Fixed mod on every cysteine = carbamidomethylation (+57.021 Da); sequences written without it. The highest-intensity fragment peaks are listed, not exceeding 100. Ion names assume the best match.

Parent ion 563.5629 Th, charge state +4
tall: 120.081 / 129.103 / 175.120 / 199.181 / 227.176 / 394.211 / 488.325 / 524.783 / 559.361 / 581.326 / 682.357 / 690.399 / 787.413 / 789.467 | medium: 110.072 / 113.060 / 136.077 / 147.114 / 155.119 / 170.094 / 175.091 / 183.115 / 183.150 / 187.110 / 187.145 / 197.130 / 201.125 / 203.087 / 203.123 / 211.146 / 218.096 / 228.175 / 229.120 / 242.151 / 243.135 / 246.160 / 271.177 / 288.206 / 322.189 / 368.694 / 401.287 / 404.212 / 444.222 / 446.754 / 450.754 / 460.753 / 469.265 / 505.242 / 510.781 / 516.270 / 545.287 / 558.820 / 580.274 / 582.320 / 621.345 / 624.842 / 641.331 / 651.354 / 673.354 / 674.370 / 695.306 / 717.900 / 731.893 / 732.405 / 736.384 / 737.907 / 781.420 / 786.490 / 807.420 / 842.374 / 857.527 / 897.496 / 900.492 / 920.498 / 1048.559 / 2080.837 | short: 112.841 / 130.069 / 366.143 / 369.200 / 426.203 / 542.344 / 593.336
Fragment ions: 175.12 is y(1) +R | 288.21 is y(2) +L | 401.29 is y(3) +L | 488.33 is y(4) +S | 559.36 is y(5) +A | 690.40 is y(6) +M | 789.47 is y(7) +V | 228.18 is b(2) +KV | 621.35 is b(5) +QHQ | 736.38 is b(6) +D | 368.69 is b(6)++ | 807.42 is b(7) +A | 404.21 is b(7)++ | 920.50 is b(8) +L | 460.75 is b(8)++ | 1048.56 is b(9) +Q | 524.78 is b(9)++ | 581.33 is b(10)++ +I | 624.84 is b(11)++ +S | 682.36 is b(12)++ +D | 731.89 is b(13)++ +V | 781.42 is b(14)++ +V | 271.18 is y(2)-NH3 | 593.34 is y(11)-H2O++ | 211.15 is b(2)-NH3 | 516.27 is b(9)-NH3++ | 673.35 is b(12)-H2O++ | 175.09 is int(MA-CO) | 183.12 is int(IS-H2O) | 199.18 is int(LL-CO) | 201.13 is int(IS) | 203.09 is int(MA) | 227.18 is int(LL) | 242.15 is int(LQ) | 110.07 is H immonium
Call: KVQHQDALQISDVVMASLLR - confident
Modifications: none
Elemental formula: C97H167N29O30S
Bonds covered: 16 of 19
Protein match: Importin subunit beta-1 (KPNB1, Q14974)
Location: 594-613
Measured neutral mass: 2250.222 Da
Residues whose order the peaks leave open: K1-V2, Q3-Q5

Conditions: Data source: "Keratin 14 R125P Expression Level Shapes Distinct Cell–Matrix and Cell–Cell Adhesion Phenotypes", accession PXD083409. Species: Homo sapiens. Sample details: material: integrin adhesion complexes from keratinocytes; time: 72 h culture; extract: DTBP-crosslinked integrin adhesion complex isolation, in-gel trypsin digestion. Proteolysis: trypsin. Instrument of acquisition: Q Exactive HF.